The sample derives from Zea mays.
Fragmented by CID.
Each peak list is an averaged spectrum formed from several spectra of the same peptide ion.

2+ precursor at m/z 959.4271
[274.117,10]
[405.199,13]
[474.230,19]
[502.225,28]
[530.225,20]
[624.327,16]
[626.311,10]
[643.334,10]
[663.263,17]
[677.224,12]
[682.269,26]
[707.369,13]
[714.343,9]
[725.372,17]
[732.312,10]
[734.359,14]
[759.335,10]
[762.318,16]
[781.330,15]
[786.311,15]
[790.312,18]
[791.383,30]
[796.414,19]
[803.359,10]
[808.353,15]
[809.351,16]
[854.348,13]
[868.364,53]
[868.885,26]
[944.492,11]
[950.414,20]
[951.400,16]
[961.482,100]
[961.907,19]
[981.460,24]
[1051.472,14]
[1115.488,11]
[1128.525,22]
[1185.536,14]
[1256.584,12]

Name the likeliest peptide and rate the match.
LC(cam)DIC(cam)GAFLSVYDNDR 0.99

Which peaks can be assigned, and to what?
b2 at 274.117 | a4 at 474.230 | b4 at 502.225 | y5 at 682.269 | a7 at 762.318 | y6 at 781.330 | b7 at 790.312 | y7 at 868.364 | precursor-H2O++ at 950.414 | y8 at 981.460 | y9 at 1128.525 | y11 at 1256.584